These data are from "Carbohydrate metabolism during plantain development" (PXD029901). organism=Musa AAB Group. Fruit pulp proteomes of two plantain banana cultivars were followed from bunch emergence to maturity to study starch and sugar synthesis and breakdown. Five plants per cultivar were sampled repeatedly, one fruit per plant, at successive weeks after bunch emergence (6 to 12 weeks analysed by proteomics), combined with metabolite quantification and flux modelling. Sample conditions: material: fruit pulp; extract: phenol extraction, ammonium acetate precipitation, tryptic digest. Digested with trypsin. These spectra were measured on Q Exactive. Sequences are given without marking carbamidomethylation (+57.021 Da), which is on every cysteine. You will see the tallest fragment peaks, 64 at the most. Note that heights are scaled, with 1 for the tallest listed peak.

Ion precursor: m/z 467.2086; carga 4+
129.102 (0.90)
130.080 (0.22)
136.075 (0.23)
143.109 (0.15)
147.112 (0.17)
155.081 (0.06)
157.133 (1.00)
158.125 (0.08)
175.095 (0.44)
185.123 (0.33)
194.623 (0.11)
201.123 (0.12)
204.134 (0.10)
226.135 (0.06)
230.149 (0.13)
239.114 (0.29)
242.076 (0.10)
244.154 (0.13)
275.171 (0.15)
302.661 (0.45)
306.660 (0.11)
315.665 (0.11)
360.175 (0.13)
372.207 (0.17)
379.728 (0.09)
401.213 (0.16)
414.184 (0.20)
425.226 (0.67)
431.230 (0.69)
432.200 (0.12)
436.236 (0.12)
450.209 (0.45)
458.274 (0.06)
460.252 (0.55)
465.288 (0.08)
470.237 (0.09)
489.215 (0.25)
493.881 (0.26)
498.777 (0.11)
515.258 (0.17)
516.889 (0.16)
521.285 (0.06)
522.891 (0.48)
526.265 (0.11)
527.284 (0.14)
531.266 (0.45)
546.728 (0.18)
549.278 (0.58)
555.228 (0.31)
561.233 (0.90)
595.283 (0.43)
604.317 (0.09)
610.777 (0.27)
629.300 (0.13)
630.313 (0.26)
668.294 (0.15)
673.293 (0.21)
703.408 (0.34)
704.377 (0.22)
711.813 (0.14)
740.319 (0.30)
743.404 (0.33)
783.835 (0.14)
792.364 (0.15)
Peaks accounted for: 194.62 y3 2+; 604.32 y5; 302.66 y5 2+; 360.18 y6 2+; 489.22 y8 2+; 546.73 y9 2+; 610.78 y10 2+; 668.29 y11 2+; 711.81 y12 2+; 740.32 y13 2+; 493.88 y13 3+; 783.84 y14 2+; 522.89 y14 3+; 561.23 y15 3+; 157.13 a2
Putative peptide: ALDSGSDKDEEDSEGRR (prob. 0.99)
Chemical formula: C71H116N24O35
Matched intensity: 30%
Bonds covered: 11 of 16
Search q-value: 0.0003
Residues the ladder does not order: A1-L2, S13-E14, G15-R17